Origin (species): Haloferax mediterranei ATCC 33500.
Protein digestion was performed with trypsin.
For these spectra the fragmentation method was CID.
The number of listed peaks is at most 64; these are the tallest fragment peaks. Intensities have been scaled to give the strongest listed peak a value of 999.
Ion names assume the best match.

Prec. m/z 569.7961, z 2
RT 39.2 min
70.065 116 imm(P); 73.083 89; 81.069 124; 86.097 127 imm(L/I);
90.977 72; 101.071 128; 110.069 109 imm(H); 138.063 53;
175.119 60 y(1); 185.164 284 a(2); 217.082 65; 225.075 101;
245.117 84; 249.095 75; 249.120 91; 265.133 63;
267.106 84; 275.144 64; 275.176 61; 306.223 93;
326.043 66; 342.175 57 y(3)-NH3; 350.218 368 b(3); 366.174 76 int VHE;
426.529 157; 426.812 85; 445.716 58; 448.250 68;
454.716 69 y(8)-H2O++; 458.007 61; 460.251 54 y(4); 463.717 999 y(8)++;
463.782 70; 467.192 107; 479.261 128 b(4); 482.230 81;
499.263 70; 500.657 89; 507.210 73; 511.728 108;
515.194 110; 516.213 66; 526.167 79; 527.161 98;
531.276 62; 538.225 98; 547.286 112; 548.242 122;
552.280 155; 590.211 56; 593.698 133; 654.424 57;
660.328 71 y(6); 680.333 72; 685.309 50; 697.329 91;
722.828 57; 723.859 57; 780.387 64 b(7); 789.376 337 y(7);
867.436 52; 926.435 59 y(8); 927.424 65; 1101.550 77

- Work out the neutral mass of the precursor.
  1137.578 Da, calculated as (m/z − 1.00728) × 2.

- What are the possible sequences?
  IVHEEATPSR (confident, 99%)